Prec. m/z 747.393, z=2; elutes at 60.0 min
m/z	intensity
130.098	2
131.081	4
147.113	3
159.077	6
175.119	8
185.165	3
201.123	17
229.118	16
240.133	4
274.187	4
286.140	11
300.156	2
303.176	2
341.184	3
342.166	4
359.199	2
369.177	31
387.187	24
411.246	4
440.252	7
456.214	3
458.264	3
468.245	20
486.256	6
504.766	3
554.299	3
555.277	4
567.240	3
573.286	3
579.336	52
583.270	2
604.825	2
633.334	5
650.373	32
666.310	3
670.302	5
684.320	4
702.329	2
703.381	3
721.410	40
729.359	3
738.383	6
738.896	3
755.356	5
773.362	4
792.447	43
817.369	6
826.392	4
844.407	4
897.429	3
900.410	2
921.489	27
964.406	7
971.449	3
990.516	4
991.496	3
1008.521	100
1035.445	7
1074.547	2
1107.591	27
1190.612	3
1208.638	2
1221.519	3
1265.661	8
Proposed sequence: DLGTVSEAAAPAHVR
Assignment confidence: firm
Modified residues: none; Formula: C63H104N20O22; Bond coverage: 12 of 14; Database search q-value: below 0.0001; Neutral mass: 1492.771 Da; Stretches of unproven order: D1-L2, P11-A12
What each peak is: 1008.52 = y10, 579.34 = y5, 792.45 = y8, 721.41 = y7, 650.37 = y6, 369.18 = b4-H2O, 921.49 = y9, 1107.59 = y11, 387.19 = b4, 468.25 = b5-H2O, 201.12 = a2, 229.12 = b2, 286.14 = b3, 1265.66 = y13, 175.12 = y1, 738.38 = p-H2O²⁺, 486.26 = b5, 159.08 = int. GT, 633.33 = y13²⁺, 755.36 = b8-H2O, 773.36 = b8, 240.13 = int. AAP, 826.39 = b9-H2O, 844.41 = b9, 274.19 = y2, 411.25 = y3, 990.52 = y10-H2O, 684.32 = b7-H2O, 131.08 = int. GT-CO, 555.28 = b6-H2O, 991.50 = y10-NH3, 458.26 = a5, 504.77 = y10²⁺, 897.43 = b10-H2O, 573.29 = b6, 554.30 = y11²⁺, 1208.64 = y12, 604.83 = y12²⁺, 702.33 = b7

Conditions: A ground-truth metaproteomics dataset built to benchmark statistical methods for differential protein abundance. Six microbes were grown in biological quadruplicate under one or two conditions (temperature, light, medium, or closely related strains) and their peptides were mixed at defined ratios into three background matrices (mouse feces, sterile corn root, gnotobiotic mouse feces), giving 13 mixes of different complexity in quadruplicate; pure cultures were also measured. The protease used was trypsin. Tandem mass spectra were obtained on Orbitrap Exploris 480 by means of HCD fragmentation.